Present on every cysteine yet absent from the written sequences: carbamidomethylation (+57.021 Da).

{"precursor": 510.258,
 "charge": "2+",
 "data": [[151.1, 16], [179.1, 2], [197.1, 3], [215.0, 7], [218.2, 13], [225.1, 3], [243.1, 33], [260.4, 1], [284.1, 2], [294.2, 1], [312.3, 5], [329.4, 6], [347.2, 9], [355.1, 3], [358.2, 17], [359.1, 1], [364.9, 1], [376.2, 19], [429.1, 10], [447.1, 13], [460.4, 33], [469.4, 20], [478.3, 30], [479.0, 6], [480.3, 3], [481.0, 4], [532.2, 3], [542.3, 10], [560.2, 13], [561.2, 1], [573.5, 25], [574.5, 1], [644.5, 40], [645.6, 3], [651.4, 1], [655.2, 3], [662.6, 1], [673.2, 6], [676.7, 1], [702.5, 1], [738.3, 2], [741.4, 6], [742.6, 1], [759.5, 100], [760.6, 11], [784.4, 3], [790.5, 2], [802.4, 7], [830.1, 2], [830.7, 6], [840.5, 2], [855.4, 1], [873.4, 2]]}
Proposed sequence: (ac)-M(ox)ADAILEAK
Probability correct: 0.85
Alternatives: none close
PTMs: acetylation on the N-terminus and oxidation on M1; Chemical formula: C43H74N10O16S; Theoretical neutral mass: 1018.5005 Da; Share of listed intensity explained: 75%; Bonds covered: 6 of 8; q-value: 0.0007; Order not shown by the fragments: M1-A2, A8-K9
What each peak is: y(2) = 218.2, b(2)-H2O = 243.1, y(3)-H2O = 329.4, y(3) = 347.2, b(3)-H2O = 358.2, b(3)-H2O isotope = 359.1, b(3) = 376.2, b(4)-H2O = 429.1, b(4) = 447.1, y(4) = 460.4, a(5) = 532.2, b(5)-H2O = 542.3, b(5) = 560.2, b(5) isotope = 561.2, y(5) = 573.5, y(5) isotope = 574.5, y(6) = 644.5, y(6) isotope = 645.6, b(6)-H2O = 655.2, b(6) = 673.2, y(7)-H2O = 741.4, y(7)-H2O isotope = 742.6, y(7) = 759.5, y(7) isotope = 760.6, b(7)-H2O = 784.4, b(7) = 802.4

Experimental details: The sample analysed here came from Bacillus subtilis subsp. subtilis str. 168. The sample: strain: 168; material: cells; medium: LB; extract: anti-FLAG affinity pull-down, in-gel tryptic digest. Digestion protease: trypsin. Recorded on Q Exactive Plus. Fragment masses are of low resolution, good to about 0.5 m/z.